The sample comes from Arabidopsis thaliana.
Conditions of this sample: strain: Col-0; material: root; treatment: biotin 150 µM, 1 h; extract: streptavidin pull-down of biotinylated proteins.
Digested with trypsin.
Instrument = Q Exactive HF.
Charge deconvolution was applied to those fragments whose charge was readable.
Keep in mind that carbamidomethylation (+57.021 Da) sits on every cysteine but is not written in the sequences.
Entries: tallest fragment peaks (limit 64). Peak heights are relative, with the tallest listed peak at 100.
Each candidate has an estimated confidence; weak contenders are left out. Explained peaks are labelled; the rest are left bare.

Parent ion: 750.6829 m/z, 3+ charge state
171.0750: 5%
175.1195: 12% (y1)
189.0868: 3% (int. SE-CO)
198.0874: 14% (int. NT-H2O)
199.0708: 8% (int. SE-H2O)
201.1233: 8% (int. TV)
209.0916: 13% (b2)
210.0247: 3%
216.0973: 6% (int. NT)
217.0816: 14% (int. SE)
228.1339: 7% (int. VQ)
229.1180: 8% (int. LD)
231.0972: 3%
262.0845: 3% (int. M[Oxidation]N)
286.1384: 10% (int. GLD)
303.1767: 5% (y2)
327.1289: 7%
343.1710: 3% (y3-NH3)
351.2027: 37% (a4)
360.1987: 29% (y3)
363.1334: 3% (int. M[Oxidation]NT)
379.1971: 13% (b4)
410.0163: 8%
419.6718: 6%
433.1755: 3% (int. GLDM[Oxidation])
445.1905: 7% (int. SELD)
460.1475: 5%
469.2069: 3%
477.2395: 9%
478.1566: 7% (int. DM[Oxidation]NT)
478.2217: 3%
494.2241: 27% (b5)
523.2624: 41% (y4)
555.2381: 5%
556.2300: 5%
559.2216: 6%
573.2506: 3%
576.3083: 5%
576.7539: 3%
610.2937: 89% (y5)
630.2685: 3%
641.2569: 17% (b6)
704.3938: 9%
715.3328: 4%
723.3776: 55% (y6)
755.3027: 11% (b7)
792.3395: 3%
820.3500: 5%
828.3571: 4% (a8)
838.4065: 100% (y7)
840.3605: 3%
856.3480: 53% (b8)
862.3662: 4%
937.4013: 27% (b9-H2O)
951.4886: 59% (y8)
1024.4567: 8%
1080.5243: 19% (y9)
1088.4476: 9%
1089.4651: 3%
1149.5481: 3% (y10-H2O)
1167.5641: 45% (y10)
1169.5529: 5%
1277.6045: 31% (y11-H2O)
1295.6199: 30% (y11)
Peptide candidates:
1. [Gln->pyro-Glu]-QPGLDM[Oxidation]NTVQSELDLSYGQR | secure
PTMs: cyclisation to pyroglutamate on the N-terminus and oxidation on M6
Chemical formula: C94H148N26O36S
Error: -0.1 ppm
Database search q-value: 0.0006
Precursor neutral mass: 2249.027 Da
Order not shown by the fragments: Q1-P2, G3-L4